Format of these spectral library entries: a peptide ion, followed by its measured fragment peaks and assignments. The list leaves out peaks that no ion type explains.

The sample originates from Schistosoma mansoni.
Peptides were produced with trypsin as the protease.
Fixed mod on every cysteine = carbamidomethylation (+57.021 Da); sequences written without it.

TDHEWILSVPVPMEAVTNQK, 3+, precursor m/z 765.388
[169.134,25%] = internal VP-CO
[197.128,11%] = internal VP
[201.106,15%] = internal PM-CO
[229.101,9%] = internal PM
[243.109,2%] = internal NQ
[257.161,2%] = y2-H2O
[258.145,4%] = y2-NH3
[275.172,2%] = y2
[354.141,3%] = b3
[358.142,10%] = internal PME
[372.188,3%] = y3-NH3
[389.215,5%] = y3
[429.181,11%] = internal PMEA
[473.237,5%] = y4-NH3
[483.183,15%] = b4
[490.262,18%] = y4
[528.244,6%] = internal PMEAV
[589.329,9%] = y5
[629.299,2%] = internal PMEAVT
[641.269,4%] = a5
[660.368,15%] = y6
[669.262,28%] = b5
[771.397,2%] = y7-H2O
[772.391,2%] = y7-NH3
[782.346,38%] = b6
[789.410,26%] = y7
[877.425,2%] = b7-H2O
[895.432,21%] = b7
[920.449,18%] = y8
[964.450,40%] = b8-H2O
[982.464,17%] = b8
[999.490,2%] = y9-H2O
[1000.475,7%] = y9-NH3
[1017.502,100%] = y9
[1053.538,2%] = a9
[1063.521,28%] = b9-H2O
[1081.523,6%] = b9
[1116.568,2%] = y10
[1213.622,27%] = y11
[1277.649,2%] = b11
Match confidence: 99%

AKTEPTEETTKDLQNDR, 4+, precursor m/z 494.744
[158.092,12%] = y1-NH3
[171.113,7%] = internal PT-CO
[175.119,70%] = y1
[181.098,4%] = internal PT-H2O
[185.092,5%] = internal TT-H2O
[199.108,4%] = internal PT
[200.140,10%] = b2
[203.102,9%] = internal TT
[213.087,8%] = internal TE-H2O
[230.150,10%] = internal KT
[231.098,9%] = internal TE
[244.130,5%] = internal KD
[272.138,4%] = y2-H2O
[404.189,23%] = y3
[412.218,8%] = b4-H2O
[430.230,34%] = b4
[446.225,6%] = internal TTKD
[532.248,25%] = y4
[645.332,42%] = y5
[760.358,100%] = y6
[888.458,13%] = y7
[989.501,12%] = y8
Match confidence: 99%

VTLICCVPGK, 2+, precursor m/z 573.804
[84.081,16%] = imm(K-NH3)
[86.097,100%] = imm(L/I)
[130.086,5%] = y1-NH3
[133.043,2%] = imm(C(cam))
[147.113,12%] = y1
[155.081,4%] = internal PG
[173.128,17%] = a2
[183.113,15%] = b2-H2O
[187.144,13%] = internal TL-CO
[197.129,3%] = internal VP
[201.123,14%] = b2
[204.134,10%] = y2
[215.139,12%] = internal TL
[283.177,2%] = y3-H2O
[296.197,24%] = b3-H2O
[301.187,68%] = y3
[314.208,2%] = b3
[321.069,6%] = internal CC
[387.206,3%] = internal LIC
[400.256,7%] = y4
[420.136,15%] = internal CCV
[434.154,7%] = internal ICC
[533.221,3%] = internal ICCV
[547.238,2%] = internal LICC
[560.287,6%] = y5
[720.318,36%] = y6
[833.400,22%] = y7
[946.489,10%] = y8
[1047.525,3%] = y9
Match confidence: 99%

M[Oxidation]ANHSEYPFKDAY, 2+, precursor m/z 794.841
[110.071,20%] = imm(H)
[120.081,5%] = imm(F)
[136.076,21%] = imm(Y)
[182.081,11%] = y1
[191.085,8%] = a2
[219.080,15%] = b2
[315.166,11%] = internal KDA
[333.123,5%] = b3
[354.140,4%] = internal HSE
[373.224,21%] = internal PFK
[442.187,14%] = a4
[470.182,16%] = b4
[488.249,29%] = internal PFKD
[496.241,28%] = y4
[517.203,4%] = internal HSEY
[557.215,5%] = b5
[559.287,36%] = internal PFKDA
[622.260,11%] = b6-CH4SO
[668.247,14%] = b6-H2O
[686.256,33%] = b6
[722.349,11%] = y6-H2O
[740.361,23%] = y6
[785.319,39%] = b7-CH4SO
[821.325,23%] = a7
[831.310,13%] = b7-H2O
[832.298,14%] = b7-NH3
[849.317,100%] = b7
[946.372,5%] = b8
[1029.440,17%] = b9-CH4SO
[1093.445,24%] = b9
[1256.548,5%] = y10
Match confidence: 99%